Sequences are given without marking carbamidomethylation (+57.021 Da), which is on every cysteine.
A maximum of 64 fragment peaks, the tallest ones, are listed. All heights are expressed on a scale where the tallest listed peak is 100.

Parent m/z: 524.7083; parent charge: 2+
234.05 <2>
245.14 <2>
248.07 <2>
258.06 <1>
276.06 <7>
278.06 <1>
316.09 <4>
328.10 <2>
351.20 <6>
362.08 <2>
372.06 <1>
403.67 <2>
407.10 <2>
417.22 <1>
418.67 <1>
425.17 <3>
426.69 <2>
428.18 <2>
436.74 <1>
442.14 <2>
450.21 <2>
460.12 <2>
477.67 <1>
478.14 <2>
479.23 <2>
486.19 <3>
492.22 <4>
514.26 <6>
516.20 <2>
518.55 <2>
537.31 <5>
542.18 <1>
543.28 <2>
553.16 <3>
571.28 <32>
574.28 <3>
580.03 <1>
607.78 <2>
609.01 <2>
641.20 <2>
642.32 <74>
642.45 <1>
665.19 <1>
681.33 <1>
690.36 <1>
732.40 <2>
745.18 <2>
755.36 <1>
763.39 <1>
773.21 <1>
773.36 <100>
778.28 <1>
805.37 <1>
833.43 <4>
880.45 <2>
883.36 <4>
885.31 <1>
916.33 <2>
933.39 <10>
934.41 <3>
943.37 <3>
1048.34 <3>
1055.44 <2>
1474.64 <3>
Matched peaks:
351.20 y3 +GFK
514.26 y4 +Y
571.28 y5 +G
642.32 y6 +A
773.36 y7 +M
933.39 y8 +C
276.06 b2 +DC
407.10 b3 +M
478.14 b4 +A
460.12 b4-H2O
248.07 a2
516.20 p-NH3 2+
425.17 internal GYGF
Peptide: DCMAGYGFK (prob. 99%)
Molecular formula: C45H65N11O14S2
Monoisotopic mass: 1047.4154 Da
Backbone bonds with an ion: 6 of 8
Protein match: Cytochrome c oxidase copper chaperone (PDIGIT_LOCUS4586, A0A9W4UAS4)
Species: Periconia digitata
Precursor neutral mass: 1047.402 Da

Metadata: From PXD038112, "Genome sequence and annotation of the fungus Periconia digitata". Sample source (organism): Periconia digitata. Sample conditions: strain: Y3 (CNCM I-4278); material: mycelium. The proteins underwent trypsin digestion. Instrument for these spectra: timsTOF Pro.